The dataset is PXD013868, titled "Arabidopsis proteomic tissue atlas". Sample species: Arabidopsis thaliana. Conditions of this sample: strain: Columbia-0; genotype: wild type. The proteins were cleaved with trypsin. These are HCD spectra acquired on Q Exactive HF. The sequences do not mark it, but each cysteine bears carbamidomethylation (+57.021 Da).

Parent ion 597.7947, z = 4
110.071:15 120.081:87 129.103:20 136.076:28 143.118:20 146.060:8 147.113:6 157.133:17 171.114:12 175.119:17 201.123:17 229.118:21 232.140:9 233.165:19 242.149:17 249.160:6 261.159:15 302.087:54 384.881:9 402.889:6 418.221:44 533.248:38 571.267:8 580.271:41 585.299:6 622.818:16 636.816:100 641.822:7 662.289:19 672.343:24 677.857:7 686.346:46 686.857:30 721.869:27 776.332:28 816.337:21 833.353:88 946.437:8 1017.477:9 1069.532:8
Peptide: KREPPSDDSFLVAIGNEDWGR (very strong)
PTMs: none | Precursor mass error: -0.4 ppm | Explained intensity: 67% | Backbone bonds with an ion: 11 of 20 | Neutral mass: 2387.150 Da | Order taken from the database: K1-F10
Assigned peaks: 120.08 immonium F, 143.12 internal-VA-28, 171.11 internal-VA, 175.12 y1, 232.14 y2, 233.17 internal-FL-28, 242.15 internal-AIG, 261.16 internal-FL, 418.22 y3, 533.25 y4, 571.27 b10-18^2, 580.27 b10^2, 636.82 b11^2, 662.29 y5, 686.35 b12^2, 721.87 b13^2, 776.33 y6, 833.35 y7, 946.44 y8, 1017.48 y9